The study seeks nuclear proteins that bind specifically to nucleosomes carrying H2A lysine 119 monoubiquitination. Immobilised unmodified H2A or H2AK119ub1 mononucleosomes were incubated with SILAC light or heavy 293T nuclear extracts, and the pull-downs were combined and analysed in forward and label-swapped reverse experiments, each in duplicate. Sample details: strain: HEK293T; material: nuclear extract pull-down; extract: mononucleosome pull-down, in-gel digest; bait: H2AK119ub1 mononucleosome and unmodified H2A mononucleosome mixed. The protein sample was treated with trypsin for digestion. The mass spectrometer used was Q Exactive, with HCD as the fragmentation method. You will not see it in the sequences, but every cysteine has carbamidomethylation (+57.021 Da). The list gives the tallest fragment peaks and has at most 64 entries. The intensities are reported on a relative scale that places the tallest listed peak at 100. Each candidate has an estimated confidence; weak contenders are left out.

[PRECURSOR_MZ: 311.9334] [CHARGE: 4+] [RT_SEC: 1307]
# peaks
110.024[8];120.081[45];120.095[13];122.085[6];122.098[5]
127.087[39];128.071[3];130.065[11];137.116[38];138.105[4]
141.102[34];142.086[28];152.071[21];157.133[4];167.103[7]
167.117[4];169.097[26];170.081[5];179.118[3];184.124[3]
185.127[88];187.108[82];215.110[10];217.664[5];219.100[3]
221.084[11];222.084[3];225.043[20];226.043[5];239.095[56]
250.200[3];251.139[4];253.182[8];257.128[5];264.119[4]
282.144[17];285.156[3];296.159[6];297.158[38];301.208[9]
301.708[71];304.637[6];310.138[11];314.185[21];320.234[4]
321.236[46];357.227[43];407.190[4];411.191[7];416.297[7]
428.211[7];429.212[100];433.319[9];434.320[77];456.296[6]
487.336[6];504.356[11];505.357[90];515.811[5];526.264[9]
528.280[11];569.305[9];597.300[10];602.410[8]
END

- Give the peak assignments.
  y1 +R[Label:13C(6)15N(4)]	185.127
y2 +K[Label:13C(6)15N(2)]	321.236
y3 +L	434.320
y3²⁺	217.664
y4 +A	505.357
y4²⁺	253.182
y5 +P	602.410
y5²⁺	301.708
y8²⁺ +FR[Label:13C(6)15N(4)]D	515.811
b4	528.280
y1-H2O	167.117
a2	187.108
internal PA-CO	141.102
internal PA	169.097
internal LK[Label:13C(6)15N(2)]	250.200
internal R[Label:13C(6)15N(4)]D	282.144
internal FR[Label:13C(6)15N(4)]	314.185
internal FR[Label:13C(6)15N(4)]D	429.212
internal FR[Label:13C(6)15N(4)]DP	526.264
immonium F	120.081

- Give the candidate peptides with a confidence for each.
  DVFR[Label:13C(6)15N(4)]DPALK[Label:13C(6)15N(2)]R[Label:13C(6)15N(4)] - 99%

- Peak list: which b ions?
  b4.

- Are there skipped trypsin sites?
  No missed sites.

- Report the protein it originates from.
  Large ribosomal subunit protein eL27 (RPL27, P61353), residues 99 to 108.